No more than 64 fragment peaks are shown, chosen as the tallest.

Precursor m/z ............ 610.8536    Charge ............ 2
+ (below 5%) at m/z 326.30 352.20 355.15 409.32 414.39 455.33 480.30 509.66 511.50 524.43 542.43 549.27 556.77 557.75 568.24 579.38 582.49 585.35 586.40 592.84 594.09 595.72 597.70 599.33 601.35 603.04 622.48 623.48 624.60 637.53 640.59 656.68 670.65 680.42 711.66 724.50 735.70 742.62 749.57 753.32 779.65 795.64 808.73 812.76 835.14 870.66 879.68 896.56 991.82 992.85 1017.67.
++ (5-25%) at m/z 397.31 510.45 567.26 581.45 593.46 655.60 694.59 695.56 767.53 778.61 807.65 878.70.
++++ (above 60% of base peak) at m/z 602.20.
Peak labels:
409.32  y3 +YAR
510.45  y4 +T
581.45  y5 +A
694.59  y6 +L
807.65  y7 +L
878.70  y8 +A
991.82  y9 +L
711.66  b7
397.31  b4-NH3
623.48  b6-NH3
795.64  b8-NH3
602.20  prec-H2O 2+
511.50  y4 isotope
582.49  y5 isotope
624.60  b6-NH3 isotope
695.56  y6 isotope
808.73  y7 isotope
879.68  y8 isotope
992.85  y9 isotope
Peptide matches:
1. QTLALLATYAR | very strong, 99%
Elemental formula: C55H93N15O16
Calculated monoisotopic mass: 1219.6925 Da
Precursor error: +0.1 ppm

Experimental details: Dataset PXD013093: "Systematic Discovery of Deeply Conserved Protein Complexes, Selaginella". Organism of origin: Selaginella moellendorffii. Conditions of this sample: run type: fraction series; material: green tissue; extract: native protein extract, size exclusion chromatography; fraction: SEC fraction 12. Peptides were generated by digestion with trypsin. What were the spectra measured on? Orbitrap Fusion Lumos. Fragment m/z values are accurate only to about 0.5.